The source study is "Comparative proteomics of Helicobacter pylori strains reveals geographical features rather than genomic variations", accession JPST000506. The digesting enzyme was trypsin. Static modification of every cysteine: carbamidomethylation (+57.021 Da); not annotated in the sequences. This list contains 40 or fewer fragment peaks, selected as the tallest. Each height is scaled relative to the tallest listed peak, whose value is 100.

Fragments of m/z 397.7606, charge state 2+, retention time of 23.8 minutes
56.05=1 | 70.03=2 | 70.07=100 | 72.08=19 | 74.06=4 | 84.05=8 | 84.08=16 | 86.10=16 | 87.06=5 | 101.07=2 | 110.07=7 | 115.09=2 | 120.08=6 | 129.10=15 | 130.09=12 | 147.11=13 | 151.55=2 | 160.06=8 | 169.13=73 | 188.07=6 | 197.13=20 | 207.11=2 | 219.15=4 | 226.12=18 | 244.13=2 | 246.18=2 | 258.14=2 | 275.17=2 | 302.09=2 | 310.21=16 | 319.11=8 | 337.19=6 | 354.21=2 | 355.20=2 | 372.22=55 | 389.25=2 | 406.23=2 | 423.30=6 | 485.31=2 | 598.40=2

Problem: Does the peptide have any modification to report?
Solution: No modifications to list.

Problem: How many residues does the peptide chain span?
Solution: Residue count: 7.

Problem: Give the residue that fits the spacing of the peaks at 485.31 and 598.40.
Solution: The difference is 113.09, which corresponds to leucine or isoleucine (L/I), residue mass 113.08.

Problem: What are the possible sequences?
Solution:
  PVLLPQK [confident]

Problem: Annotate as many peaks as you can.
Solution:
- 70.07: imm(P)
- 72.08: imm(V)
- 84.05: imm(Q-NH3)
- 84.08: imm(K-NH3)
- 86.10: imm(L/I)
- 101.07: imm(Q)
- 129.10: y1-H2O+
- 130.09: y1-NH3+
- 147.11: y1+
- 169.13: a2+
- 197.13: b2+
- 226.12: int PQ
- 258.14: y2-NH3+
- 275.17: y2+
- 310.21: b3+
- 354.21: y3-H2O+
- 355.20: y3-NH3+
- 372.22: y3+
- 389.25: precursor-NH3++
- 423.30: b4+
- 485.31: y4+
- 598.40: y5+

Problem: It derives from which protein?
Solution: Peptidase M48 (BIZ48_05610, A0A1Q9J8V1, Helicobacter pylori), residues 41 to 47 (not unique: other genes encoding it, 33).